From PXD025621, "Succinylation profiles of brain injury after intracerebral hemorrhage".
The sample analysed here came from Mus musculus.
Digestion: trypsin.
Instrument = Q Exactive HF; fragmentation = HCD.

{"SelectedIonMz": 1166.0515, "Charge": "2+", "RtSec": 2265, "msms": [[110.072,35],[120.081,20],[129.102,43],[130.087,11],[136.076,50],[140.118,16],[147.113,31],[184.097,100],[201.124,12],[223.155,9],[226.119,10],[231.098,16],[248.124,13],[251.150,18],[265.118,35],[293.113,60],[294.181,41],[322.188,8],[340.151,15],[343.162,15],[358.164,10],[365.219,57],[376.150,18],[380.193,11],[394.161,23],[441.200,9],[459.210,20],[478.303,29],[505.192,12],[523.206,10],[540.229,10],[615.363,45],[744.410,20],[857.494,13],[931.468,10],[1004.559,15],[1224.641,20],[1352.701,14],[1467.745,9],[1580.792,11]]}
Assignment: YETEK[Succinyl]NNGAGYFLEHLAFK (confidence 99%)
Modifications: succinylation on K5
Explained intensity: 81%
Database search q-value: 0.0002
Source protein: Cytochrome b-c1 complex subunit 1, mitochondrial (Uqcrc1, Q9CZ13)
Protein positions: 81-99
Precursor neutral mass: 2330.088 Da
Residues the ladder does not order: Y1-E2, G8-A9, G10-Y11
Peak annotations: H immonium (110.072), F immonium (120.081), y1-H2O (129.102), y1-NH3 (130.087), Y immonium (136.076), y1 (147.113), int HL-CO (223.155), int ET (231.098), int HL (251.150), a2 (265.118), b2 (293.113), y2 (294.181), int HLA (322.188), int EK[Succinyl]-H2O (340.151), int K[Succinyl]N (343.162), int EK[Succinyl] (358.164), y3 (365.219), b3-H2O (376.150), int LEH (380.193), b3 (394.161), int TEK[Succinyl]-H2O (441.200), int TEK[Succinyl] (459.210), y4 (478.303), b4-H2O (505.192), b4 (523.206), y5 (615.363), y6 (744.410), y7 (857.494), y8 (1004.559), y10 (1224.641), y12 (1352.701), y14 (1580.792)